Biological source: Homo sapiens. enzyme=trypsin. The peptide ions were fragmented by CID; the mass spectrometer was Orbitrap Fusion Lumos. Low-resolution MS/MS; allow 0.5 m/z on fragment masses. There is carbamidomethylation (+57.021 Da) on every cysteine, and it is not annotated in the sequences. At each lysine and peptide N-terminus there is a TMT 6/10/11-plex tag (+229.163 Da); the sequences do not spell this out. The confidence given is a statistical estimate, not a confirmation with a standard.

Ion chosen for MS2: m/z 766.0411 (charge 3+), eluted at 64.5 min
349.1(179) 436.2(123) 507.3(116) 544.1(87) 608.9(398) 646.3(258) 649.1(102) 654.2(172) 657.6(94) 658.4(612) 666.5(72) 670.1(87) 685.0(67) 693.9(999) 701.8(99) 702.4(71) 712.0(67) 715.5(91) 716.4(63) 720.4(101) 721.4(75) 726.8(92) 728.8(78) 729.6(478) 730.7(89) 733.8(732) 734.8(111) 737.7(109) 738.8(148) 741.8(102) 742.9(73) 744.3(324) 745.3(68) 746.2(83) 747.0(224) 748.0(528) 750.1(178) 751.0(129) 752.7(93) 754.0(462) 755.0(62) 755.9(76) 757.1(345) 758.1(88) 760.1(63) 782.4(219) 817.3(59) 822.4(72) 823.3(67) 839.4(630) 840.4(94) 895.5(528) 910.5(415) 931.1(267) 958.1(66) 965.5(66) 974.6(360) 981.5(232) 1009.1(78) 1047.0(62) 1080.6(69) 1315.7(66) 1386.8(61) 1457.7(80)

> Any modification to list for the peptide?
Yes, it carries oxidation on M15.

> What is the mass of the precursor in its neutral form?
Take the m/z, subtract 1.00728, multiply what remains by 3, and you get 2295.101 Da.

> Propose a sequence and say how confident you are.
AMTLSPQEEVAAGQM(+15.99)ASSSR
P(correct): 99%

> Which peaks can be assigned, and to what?
y3 349.1
y4 436.2
y5 507.3
b9(2+) 608.9
b4 646.3
y6 654.2
b10(2+) 658.4
y13(2+) 670.1
b11-H2O(2+) 685.0
b11(2+) 693.9
b5-H2O 715.5
b12-H2O(2+) 720.4
b12(2+) 729.6
y14(2+) 733.8
precursor-H2O(3+) 760.1
y7 782.4
y8 839.4
y8 iso1 840.4
b15(2+) 895.5
y9 910.5
b16(2+) 931.1
b17-H2O(2+) 965.5
b17(2+) 974.6
y10 981.5
b18-H2O(2+) 1009.1
y11 1080.6
b10 1315.7
b11 1386.8
b12 1457.7

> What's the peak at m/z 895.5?
The peak at m/z 895.5 comes from b15(2+), that is, the first 15 residues (AMTLSPQEEVAAGQM), charge 2+.

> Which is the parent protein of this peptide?
Transforming acidic coiled-coil-containing protein 3 (TACC3, Q9Y6A5), residues 313 to 332.